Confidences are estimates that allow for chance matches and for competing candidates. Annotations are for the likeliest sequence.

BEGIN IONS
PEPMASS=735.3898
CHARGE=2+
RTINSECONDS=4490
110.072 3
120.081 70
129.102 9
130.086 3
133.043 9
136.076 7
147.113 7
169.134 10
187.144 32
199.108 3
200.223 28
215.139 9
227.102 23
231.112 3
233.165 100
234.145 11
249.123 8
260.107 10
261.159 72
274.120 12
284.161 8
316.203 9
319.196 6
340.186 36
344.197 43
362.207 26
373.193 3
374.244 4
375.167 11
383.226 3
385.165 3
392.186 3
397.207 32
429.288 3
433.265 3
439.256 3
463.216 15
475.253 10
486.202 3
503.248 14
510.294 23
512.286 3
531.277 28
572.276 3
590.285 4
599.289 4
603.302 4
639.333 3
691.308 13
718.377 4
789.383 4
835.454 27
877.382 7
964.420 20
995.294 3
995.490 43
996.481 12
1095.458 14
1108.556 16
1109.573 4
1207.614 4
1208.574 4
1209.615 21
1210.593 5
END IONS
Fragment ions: y1 +K = 147.113, y2 +S = 234.145, y3 +Y = 397.207, y4 +I = 510.294, y5 +E = 639.333, y7 +VP = 835.454, y8 +C[+57.0215] = 995.490, y10 +TI = 1209.615, b2 +IF = 261.159, b3 +T = 362.207, y1-H2O = 129.102, y1-NH3 = 130.086, y6-H2O = 718.377, b3-H2O = 344.197, a2 = 233.165, internal-TI-CO = 187.144, internal-PE-CO = 199.108, internal-TI = 215.139, internal-PE = 227.102, internal-FT-H2O = 231.112, internal-FT = 249.123, internal-C[+57.0215]V = 260.107, internal-IC[+57.0215] = 274.120, internal-PEI = 340.186, internal-IC[+57.0215]V = 373.193, internal-TIC[+57.0215] = 375.167, internal-VPEI = 439.256, internal-C[+57.0215]VPE = 486.202, internal-PEIY = 503.248, internal-PEIYS = 590.285, imm(F) = 120.081, imm(C(cam)) = 133.043, imm(Y) = 136.076
Peptide: IFTIC[+57.0215]VPEIYSK
Match confidence: firm, 99%
Modified residues: carbamidomethylation on C5; Molecular formula: C69H108N14O19S; Mass error: +1.0 ppm; Bonds covered: 9 of 11

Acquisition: Sample: Apis mellifera. The proteins had been digested by trypsin. The instrument was Q Exactive.